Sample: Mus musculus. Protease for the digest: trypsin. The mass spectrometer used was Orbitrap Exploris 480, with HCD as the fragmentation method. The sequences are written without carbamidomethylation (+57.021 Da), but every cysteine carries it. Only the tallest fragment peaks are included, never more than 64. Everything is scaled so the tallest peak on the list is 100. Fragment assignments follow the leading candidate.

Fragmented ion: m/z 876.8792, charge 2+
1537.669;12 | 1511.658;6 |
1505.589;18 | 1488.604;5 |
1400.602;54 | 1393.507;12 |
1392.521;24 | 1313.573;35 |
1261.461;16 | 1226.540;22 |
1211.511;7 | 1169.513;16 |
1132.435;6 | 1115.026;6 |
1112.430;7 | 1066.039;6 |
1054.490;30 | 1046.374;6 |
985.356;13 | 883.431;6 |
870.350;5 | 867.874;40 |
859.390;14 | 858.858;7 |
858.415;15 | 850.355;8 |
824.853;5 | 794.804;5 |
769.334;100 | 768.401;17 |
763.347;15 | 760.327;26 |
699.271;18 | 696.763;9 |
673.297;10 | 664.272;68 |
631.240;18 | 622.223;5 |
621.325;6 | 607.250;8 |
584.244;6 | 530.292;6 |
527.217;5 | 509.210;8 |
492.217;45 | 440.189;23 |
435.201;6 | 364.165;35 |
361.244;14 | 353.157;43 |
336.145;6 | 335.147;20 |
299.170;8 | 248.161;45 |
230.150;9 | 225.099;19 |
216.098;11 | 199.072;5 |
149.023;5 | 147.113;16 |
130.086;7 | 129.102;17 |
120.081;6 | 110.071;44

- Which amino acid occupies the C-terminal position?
  Lysine (K).

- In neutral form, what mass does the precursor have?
  1751.744 Da; that is (m/z − 1.00728) times 2.

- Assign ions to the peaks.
  * 147.113 = y(1) +K
* 248.161 = y(2) +T
* 361.244 = y(3) +I
* 621.325 = y(5) +EM
* 768.401 = y(6) +F
* 883.431 = y(7) +D
* 1054.490 = y(9) +GN
* 1169.513 = y(10) +N(+0.98)
* 1226.540 = y(11) +G
* 1313.573 = y(12) +S
* 1400.602 = y(13) +S
* 1537.669 = y(14) +H
* 769.334 = y(14)(2+)
* 216.098 = b(2) +SQ
* 353.157 = b(3) +H
* 440.189 = b(4) +S
* 527.217 = b(5) +S
* 584.244 = b(6) +G
* 699.271 = b(7) +N(+0.98)
* 870.350 = b(9) +GN
* 985.356 = b(10) +D
* 1132.435 = b(11) +F
* 1261.461 = b(12) +E
* 631.240 = b(12)(2+)
* 1392.521 = b(13) +M
* 696.763 = b(13)(2+)
* 1505.589 = b(14) +I
* 129.102 = y(1)-H2O
* 130.086 = y(1)-NH3
* 230.150 = y(2)-H2O
* 760.327 = y(14)-H2O(2+)
* 824.853 = y(15)-NH3(2+)
* 199.072 = b(2)-NH3
* 335.147 = b(3)-H2O
* 509.210 = b(5)-H2O
* 622.223 = b(12)-H2O(2+)
* 867.874 = prec-H2O(2+)
* 225.099 = int. HS
* 110.071 = imm. H
* 120.081 = imm. F

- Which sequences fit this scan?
  * SQHSSGN(+0.98)GNDFEMITK - 99%

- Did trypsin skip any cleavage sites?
  Missed sites: 0.

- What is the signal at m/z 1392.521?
  m/z: 1392.521 | Ion: b(13) | Description: the first 13 residues (SQHSSGNGNDFEM), charge 1+

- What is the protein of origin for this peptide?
  Translocation protein SEC62 (Sec62, Q8BU14), residues 353 to 368.